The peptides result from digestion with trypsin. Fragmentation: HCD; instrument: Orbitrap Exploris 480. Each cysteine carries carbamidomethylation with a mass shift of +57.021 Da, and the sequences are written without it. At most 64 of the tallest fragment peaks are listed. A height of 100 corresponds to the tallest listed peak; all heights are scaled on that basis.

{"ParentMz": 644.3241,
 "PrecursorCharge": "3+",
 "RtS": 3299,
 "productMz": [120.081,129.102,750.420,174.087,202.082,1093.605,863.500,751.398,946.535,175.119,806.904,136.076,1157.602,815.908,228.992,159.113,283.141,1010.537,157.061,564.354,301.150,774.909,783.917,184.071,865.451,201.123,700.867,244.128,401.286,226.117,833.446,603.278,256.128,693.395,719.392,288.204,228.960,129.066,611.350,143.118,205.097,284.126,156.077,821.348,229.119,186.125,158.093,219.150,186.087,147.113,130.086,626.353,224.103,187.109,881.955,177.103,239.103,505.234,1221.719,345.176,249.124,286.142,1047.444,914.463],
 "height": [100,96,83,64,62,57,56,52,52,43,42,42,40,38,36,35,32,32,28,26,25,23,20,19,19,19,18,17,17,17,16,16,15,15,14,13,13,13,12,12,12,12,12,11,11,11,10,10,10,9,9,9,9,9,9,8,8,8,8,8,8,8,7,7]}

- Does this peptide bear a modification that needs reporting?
  Yes. To report: oxidation on M9.

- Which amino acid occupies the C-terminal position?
  Arginine, i.e. R.

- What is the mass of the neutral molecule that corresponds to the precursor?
  Result 1929.950 Da; calc: (m/z − 1.00728) × 3.

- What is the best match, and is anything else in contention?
  1. NSVETDKFM(ox)LGEYIIR (99%)

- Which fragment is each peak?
  120.081 -> immonium F | 136.076 -> immonium Y | 158.093 -> y(1)-NH3 | 159.113 -> int. SV-CO | 174.087 -> a(2) | 175.119 -> y(1) | 184.071 -> b(2)-H2O | 187.109 -> int. SV | 201.123 -> int. VE-CO | 202.082 -> b(2) | 229.119 -> int. VE | 244.128 -> int. DK | 283.141 -> b(3)-H2O | 284.126 -> b(3)-NH3 | 288.204 -> y(2) | 301.150 -> b(3) | 345.176 -> int. TDK | 401.286 -> y(3) | 564.354 -> y(4) | 693.395 -> y(5) | 700.867 -> y(11)^2+ | 719.392 -> y(12)-CH4SO^2+ | 750.420 -> y(6) | 751.398 -> y(12)^2+ | 783.917 -> y(13)-CH4SO^2+ | 806.904 -> y(13)-H2O^2+ | 815.908 -> y(13)^2+ | 833.446 -> y(14)-CH4SO^2+ | 863.500 -> y(7) | 865.451 -> y(14)^2+ | 946.535 -> y(8)-CH4SO | 1010.537 -> y(8) | 1093.605 -> y(9)-CH4SO | 1157.602 -> y(9)

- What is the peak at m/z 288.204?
  What appears at m/z 288.204 is y(2), namely the last 2 residues (IR), charge 1+.

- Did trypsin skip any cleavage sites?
  Missed sites: 1, after K7.